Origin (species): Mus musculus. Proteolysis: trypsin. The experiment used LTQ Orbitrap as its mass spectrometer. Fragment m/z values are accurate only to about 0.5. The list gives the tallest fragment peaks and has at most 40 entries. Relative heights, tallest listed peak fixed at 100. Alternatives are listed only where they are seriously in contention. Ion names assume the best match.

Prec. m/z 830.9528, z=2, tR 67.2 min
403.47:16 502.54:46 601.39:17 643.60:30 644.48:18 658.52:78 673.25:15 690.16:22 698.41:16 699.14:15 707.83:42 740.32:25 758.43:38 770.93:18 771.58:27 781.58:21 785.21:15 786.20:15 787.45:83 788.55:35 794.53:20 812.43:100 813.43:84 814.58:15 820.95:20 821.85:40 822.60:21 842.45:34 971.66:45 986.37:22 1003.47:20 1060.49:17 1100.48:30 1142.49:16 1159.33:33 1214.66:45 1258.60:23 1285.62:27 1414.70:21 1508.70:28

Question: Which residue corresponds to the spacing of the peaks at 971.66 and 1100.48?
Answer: gap=128.82; residue=glutamate (E); residue mass=129.04

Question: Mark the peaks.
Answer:
- 403.47: y_3 +LHK[Label:13C(6)]
- 502.54: y_4 +V
- 601.39: y_5 +V
- 658.52: y_6 +G
- 771.58: y_7 +L
- 842.45: y_8 +A
- 971.66: y_9 +E
- 1100.48: y_10 +E
- 1214.66: y_11 +N
- 1285.62: y_12 +A
- 643.60: y_12²⁺
- 1414.70: y_13 +E
- 707.83: y_13²⁺
- 781.58: y_14²⁺ +F
- 690.16: b_6
- 1003.47: b_9 +EAL
- 1060.49: b_10 +G
- 1159.33: b_11 +V
- 1258.60: b_12 +V
- 1508.70: b_14 +LH
- 673.25: b_6-NH3
- 986.37: b_9-NH3
- 1142.49: b_11-NH3
- 821.85: p-H2O²⁺

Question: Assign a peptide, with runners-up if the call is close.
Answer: VFEANEEALGVVLHK[Label:13C(6)]
P(correct): 99%
Other candidates: none close

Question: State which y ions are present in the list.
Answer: y3, y4, y5, y6, y7, y8, y9, y10, y11, y12, y13 and y14.

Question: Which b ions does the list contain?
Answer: b6, b9, b10, b11, b12 and b14.

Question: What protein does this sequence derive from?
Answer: Mitochondrial import inner membrane translocase subunit TIM44 (Timm44, O35857), residues 223 to 237.

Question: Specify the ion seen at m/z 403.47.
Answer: Ion: y_3. m/z: 403.47. Corresponds to the last 3 residues (LHK), charge 1+.